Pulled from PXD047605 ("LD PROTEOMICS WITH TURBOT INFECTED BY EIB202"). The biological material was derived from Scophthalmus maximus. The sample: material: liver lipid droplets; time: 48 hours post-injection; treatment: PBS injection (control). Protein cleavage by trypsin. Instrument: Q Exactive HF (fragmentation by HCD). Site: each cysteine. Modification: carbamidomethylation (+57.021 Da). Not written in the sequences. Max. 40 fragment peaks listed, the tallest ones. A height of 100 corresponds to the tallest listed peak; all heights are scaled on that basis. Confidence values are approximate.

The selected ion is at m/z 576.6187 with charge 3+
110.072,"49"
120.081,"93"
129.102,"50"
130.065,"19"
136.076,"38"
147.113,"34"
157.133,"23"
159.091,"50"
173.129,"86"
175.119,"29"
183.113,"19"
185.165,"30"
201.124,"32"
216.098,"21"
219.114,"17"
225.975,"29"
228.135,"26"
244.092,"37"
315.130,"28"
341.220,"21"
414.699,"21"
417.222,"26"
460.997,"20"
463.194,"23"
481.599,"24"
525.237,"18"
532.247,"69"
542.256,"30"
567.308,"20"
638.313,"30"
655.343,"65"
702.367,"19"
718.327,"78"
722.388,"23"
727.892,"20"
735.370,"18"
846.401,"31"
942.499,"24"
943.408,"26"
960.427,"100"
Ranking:
- NEALNLINQWDNQR (99%)
Formula: C73H114N24O25
Calculated mass: 1726.8387 Da
Share of listed intensity explained: 45%
Observed mass: 1726.834 Da
Annotation:
110.072,"49" <?>
120.081,"93" <?>
129.102,"50" <?>
130.065,"19" <?>
136.076,"38" <?>
147.113,"34" <?>
157.133,"23" <?>
159.091,"50" <immonium W>
173.129,"86" <?>
175.119,"29" <y1>
183.113,"19" <?>
185.165,"30" <?>
201.124,"32" <?>
216.098,"21" <a2>
219.114,"17" <?>
225.975,"29" <?>
228.135,"26" <internal LN>
244.092,"37" <b2>
315.130,"28" <b3>
341.220,"21" <internal LNL>
414.699,"21" <?>
417.222,"26" <y3>
460.997,"20" <?>
463.194,"23" <?>
481.599,"24" <?>
525.237,"18" <?>
532.247,"69" <y4>
542.256,"30" <b5>
567.308,"20" <?>
638.313,"30" <b6-NH3>
655.343,"65" <b6>
702.367,"19" <?>
718.327,"78" <y5>
722.388,"23" <?>
727.892,"20" <?>
735.370,"18" <?>
846.401,"31" <?>
942.499,"24" <?>
943.408,"26" <y7-NH3>
960.427,"100" <y7>